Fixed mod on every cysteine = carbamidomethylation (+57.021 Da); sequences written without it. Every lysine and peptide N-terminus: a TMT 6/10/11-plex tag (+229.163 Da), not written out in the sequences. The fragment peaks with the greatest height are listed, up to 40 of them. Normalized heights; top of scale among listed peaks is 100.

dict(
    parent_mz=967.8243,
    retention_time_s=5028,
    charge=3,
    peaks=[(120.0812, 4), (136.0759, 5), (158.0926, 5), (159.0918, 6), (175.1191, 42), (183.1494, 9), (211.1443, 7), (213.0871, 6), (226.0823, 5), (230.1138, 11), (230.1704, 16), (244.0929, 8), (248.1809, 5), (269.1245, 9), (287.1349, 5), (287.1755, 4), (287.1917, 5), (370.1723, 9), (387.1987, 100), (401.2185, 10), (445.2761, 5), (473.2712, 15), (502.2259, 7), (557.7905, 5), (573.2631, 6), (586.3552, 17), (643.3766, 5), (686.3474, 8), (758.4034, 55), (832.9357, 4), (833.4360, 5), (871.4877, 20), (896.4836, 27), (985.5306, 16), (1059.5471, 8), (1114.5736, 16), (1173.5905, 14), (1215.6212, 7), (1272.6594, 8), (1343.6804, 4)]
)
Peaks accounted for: 175.1191 is y1 | 387.1987 is y3 | 502.2259 is y4 | 573.2631 is y5 | 287.1349 is y5++ | 686.3474 is y6 | 896.4836 is y8 | 1059.5471 is y9 | 1173.5905 is y10 | 1272.6594 is y11 | 287.1917 is b1 | 473.2712 is b2 | 586.3552 is b3 | 643.3766 is b4 | 758.4034 is b5 | 871.4877 is b6 | 985.5306 is b7 | 1114.5736 is b8 | 1215.6212 is b9 | 1343.6804 is b10 | 158.0926 is y1-NH3 | 370.1723 is y3-NH3 | 445.2761 is a2 | 183.1494 is PI-CO internal | 211.1443 is PI internal | 213.0871 is DP internal | 226.0823 is NE-H2O internal | 230.1138 is TQ internal | 244.0929 is NE internal | 136.0759 is imm. Y | 159.0918 is imm. W | 230.1704 is cleaved tag
Rank 1: GWIGDINETQGTQVNYPILADPDR (very high, 99%)
Mods: only the fixed ones
Elemental formula: C125[13C]4H198N33[15N]O42
Theoretical neutral mass: 2900.4507 Da
Matched intensity: 91%
Neutral mass: 2900.451 Da

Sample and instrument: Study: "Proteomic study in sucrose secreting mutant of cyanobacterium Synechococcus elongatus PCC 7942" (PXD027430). The sample comes from Synechococcus elongatus PCC 7942 = FACHB-805. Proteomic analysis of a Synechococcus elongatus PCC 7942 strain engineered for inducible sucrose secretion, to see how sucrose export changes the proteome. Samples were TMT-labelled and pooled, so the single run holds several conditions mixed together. The sample: strain: PCC 7942. The proteins underwent trypsin digestion. Note that the instrument was Q Exactive HF.